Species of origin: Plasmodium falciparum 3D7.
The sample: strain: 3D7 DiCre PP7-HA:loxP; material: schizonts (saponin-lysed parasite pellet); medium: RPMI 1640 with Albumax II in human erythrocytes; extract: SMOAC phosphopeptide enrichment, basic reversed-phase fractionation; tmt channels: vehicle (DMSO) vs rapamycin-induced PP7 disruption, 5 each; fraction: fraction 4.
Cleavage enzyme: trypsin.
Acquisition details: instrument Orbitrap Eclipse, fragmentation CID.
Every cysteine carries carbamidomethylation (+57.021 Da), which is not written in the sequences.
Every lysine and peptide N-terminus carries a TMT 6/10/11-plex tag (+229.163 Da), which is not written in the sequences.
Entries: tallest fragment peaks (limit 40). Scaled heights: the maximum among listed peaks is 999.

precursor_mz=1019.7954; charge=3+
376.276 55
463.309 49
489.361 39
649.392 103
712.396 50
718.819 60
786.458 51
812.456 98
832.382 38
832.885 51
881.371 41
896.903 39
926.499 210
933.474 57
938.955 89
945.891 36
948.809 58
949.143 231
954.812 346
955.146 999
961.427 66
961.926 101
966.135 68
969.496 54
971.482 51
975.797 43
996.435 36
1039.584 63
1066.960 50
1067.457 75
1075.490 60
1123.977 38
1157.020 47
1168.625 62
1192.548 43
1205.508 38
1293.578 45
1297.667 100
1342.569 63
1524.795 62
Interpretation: LLNTDLS[Phospho]NDS[Phospho]NDM[Oxidation]IHYIDDSK
ID confidence: probable, 85%
Other candidates: none of these - outside chance, 15%
Elemental formula: C117[13C]8H201N29[15N]2O51P2S | Calculated monoisotopic mass: 3056.3493 Da | Share of listed intensity explained: 4% | Bonds covered: 3 of 20 | Source protein: phosphatidylinositol 3-kinase (PF3D7_0515300, Q8I3V5) | Location: 1536-1556 | Taxon: Plasmodium falciparum | Order not shown by the fragments: L1-D5, L6-D19
Annotation: 376.276 y1+, 463.309 y2+, 786.458 b5+